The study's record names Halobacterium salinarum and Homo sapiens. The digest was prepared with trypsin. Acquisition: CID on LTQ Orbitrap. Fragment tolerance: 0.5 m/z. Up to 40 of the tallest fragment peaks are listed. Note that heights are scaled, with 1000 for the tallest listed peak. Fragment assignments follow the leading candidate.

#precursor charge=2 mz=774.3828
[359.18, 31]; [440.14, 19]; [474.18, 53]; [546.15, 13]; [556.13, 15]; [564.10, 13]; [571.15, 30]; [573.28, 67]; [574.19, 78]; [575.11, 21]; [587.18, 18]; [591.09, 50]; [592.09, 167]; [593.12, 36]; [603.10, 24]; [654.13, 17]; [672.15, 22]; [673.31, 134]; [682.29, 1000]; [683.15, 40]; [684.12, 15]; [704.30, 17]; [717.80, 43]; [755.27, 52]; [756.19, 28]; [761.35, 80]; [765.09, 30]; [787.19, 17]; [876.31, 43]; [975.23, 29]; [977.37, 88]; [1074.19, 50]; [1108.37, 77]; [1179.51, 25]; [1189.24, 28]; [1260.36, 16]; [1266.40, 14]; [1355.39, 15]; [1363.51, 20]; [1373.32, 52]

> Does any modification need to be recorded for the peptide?
Nope.

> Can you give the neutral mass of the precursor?
1546.751 Da. Working: subtract the proton mass 1.00728 from the m/z, then multiply by 2.

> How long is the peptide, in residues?
A total of 15 residues.

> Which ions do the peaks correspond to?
{"359.18": "y3", "474.18": "y4", "573.28": "y5", "704.30": "y6", "761.35": "y7", "876.31": "y8", "977.37": "y9", "1108.37": "y10", "1179.51": "y11", "1363.51": "y13", "682.29": "y13²⁺", "717.80": "y14²⁺", "440.14": "b5", "571.15": "b6", "672.15": "b7", "787.19": "b8", "975.23": "b10", "1074.19": "b11", "1189.24": "b12", "1260.36": "b13", "673.31": "y13-H2O²⁺"}

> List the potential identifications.
IAPSAMTDGMVDAIR
Assignment confidence: almost certain

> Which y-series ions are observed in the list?
y3, y4, y5, y6, y7, y8, y9, y10, y11, y13 and y14.

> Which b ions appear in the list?
b5, b6, b7, b8, b10, b11, b12 and b13.

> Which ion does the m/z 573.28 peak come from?
For m/z 573.28, the assignment is y5: the last 5 residues (VDAIR), charge 1+.

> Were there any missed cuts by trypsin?
None were missed.